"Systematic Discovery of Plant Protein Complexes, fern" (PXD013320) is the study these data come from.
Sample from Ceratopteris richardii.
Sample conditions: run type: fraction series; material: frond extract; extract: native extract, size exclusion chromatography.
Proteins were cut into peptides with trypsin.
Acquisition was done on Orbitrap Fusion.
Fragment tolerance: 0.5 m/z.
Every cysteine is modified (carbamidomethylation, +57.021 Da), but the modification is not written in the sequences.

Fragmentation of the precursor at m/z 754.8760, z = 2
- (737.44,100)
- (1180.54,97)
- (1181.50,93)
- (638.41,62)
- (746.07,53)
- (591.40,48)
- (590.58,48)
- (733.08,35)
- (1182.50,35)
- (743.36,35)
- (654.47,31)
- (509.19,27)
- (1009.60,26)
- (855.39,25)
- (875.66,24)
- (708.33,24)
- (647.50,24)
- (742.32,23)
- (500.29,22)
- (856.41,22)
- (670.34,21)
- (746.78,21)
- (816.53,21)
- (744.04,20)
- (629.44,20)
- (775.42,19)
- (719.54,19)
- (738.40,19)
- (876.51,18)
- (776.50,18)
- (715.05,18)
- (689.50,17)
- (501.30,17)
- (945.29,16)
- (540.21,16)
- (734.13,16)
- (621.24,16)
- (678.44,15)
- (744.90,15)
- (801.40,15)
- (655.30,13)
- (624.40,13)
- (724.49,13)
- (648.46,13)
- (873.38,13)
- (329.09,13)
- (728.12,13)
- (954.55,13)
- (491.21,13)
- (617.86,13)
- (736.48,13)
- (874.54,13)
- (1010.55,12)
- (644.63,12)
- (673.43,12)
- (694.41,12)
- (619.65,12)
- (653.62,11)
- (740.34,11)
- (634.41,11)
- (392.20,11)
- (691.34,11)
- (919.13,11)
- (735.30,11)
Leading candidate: GGTLPEVFSELM(ox)GR (prob. 0.90)
Molecular formula: C65H105N17O22S | Monoisotopic mass: 1507.7341 Da | Backbone bonds with an ion: 6 of 13 | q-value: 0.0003 | Precursor neutral mass: 1507.737 Da | Order taken from the database: G1-T3, P5-E6, E10-R14
Ions assigned:
y5: 621.24
y6: 708.33
y7: 855.39
y8: 954.55
y10: 1180.54
y11++: 647.50
b4: 329.09
b7: 654.47
b8: 801.40
y6-NH3: 691.34
precursor-H2O++: 746.07
b7 M+1: 655.30